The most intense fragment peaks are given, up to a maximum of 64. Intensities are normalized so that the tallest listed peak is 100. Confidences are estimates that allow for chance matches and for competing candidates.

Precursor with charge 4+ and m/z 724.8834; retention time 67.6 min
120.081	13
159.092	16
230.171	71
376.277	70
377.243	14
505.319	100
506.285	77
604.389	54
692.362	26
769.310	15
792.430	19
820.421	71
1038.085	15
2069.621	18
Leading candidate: (tmt)-FEWQINDNADK(tmt)DASSLVEK(tmt)
Est. probability: 90%
Molecular formula: C120[13C]12H205N28[15N]3O41 | Monoisotopic mass: 2895.5223 Da | Intensity explained: 92% | Protein: Cfl1 protein (cfl1l, Q7ZWD8) | Organism: Danio rerio | Observed mass: 2895.504 Da
What each peak is:
120.081  imm(F)
159.092  imm(W)
230.171  intact tag
376.277  y1
377.243  b1
505.319  y2
506.285  b2
604.389  y3
692.362  b3
792.430  a4
820.421  b4

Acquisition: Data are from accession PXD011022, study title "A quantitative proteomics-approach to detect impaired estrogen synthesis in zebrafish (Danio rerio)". The sample was taken from Danio rerio. Experimental condition: material: testis; time: 21 days exposure. Peptides were produced with trypsin as the protease. The spectra were recorded on Q Exactive.